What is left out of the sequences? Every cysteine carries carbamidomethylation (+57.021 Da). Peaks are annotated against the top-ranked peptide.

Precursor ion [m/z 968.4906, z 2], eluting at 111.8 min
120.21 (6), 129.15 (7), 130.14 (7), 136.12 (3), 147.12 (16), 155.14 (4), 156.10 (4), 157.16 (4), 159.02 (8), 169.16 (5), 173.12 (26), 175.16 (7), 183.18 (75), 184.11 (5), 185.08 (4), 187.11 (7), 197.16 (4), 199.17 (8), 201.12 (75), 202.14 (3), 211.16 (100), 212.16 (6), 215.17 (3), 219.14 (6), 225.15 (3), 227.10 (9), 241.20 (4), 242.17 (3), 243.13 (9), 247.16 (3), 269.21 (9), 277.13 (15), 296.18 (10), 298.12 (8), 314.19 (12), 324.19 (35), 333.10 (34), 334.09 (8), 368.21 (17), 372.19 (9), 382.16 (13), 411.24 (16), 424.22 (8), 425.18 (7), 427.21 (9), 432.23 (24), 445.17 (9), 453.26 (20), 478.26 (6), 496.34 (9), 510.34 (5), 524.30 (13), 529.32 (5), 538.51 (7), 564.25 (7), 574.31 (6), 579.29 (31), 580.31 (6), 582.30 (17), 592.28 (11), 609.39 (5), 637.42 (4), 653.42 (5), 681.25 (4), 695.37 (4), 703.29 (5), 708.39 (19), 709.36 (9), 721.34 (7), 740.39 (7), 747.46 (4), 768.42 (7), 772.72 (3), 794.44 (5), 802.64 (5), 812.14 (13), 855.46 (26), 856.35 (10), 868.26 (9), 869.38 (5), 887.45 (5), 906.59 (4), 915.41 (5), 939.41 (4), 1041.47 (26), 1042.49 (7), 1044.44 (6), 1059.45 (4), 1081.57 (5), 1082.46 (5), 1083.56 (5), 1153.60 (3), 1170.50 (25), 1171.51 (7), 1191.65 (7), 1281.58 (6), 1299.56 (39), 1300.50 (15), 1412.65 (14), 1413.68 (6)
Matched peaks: y1 +K 147.12, y3 +GE 333.10, y4 +V 432.23, y5 +F 579.29, y6 +E 708.39, y7 +F 855.46, y8 +W 1041.47, y9 +E 1170.50, y10 +E 1299.56, y11 +I 1412.65, y13(2+) +PL 812.14, b2 +AE 201.12, b3 +L 314.19, b4 +P 411.24, b5 +L 524.30, b6 +I 637.42, b9 +EEW 1081.57, y1-H2O 129.15, y9-NH3 1153.60, y10-H2O 1281.58, b2-H2O 183.18, b3-H2O 296.18, a2 173.12, a5 496.34, a6 609.39, F immonium 120.21, W immonium 159.02, y5 isotope 580.31, y6 isotope 709.36, y7 isotope 856.35, y8 isotope 1042.49, b9 isotope 1082.46, y9 isotope 1171.51, y10 isotope 1300.50, y11 isotope 1413.68
Interpretation: AELPLIEEWFEFVGEK
P(correct): 99%
Elemental formula: C93H134N18O27
Calculated mass: 1934.9666 Da
Intensity explained: 53%
Cleavages seen: 13 of 15
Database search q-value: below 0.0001
Taxon: Mycolicibacterium smegmatis
Observed mass: 1934.967 Da
Order not fixed by the main ion series: A1-E2, G14-E15

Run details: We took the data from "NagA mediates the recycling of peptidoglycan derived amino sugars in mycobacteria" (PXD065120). This sample is of Mycolicibacterium smegmatis origin. The sample: material: whole cells; medium: Middlebrook 7H9; time: mid-exponential phase (OD600 0.8); genotype: wild type. Proteolytic enzyme: trypsin. Mass spectrometer: Orbitrap Fusion. MS2 resolution: low (0.5 m/z tolerance).